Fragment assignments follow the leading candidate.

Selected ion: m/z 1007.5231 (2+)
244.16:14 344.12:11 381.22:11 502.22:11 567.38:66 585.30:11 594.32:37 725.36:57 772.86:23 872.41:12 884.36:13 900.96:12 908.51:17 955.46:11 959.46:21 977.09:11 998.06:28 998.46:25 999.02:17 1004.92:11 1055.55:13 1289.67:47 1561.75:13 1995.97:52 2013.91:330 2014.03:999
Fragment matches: 567.38 is y5, 908.51 is y8, 1289.67 is y11, 594.32 is b5, 725.36 is b6, 959.46 is b8, 772.86 is b13++, 999.02 is p-NH3++, 2014.03 is p
Likeliest peptide: ITEIHMFSFPEDPILPK (prob. 0.90)
Mods: none
Error: +1.7 ppm
Matched intensity: 69%
Bond coverage: 6 of 16
Protein: Vascular cell adhesion molecule 1a (A0A8C1TTI2)
Location: 107-123
Order taken from the database: I1-H5, F7-S8, P10-D12, I14-K17

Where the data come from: Proteins were proteolysed with trypsin. Instrument of acquisition: timsTOF Pro.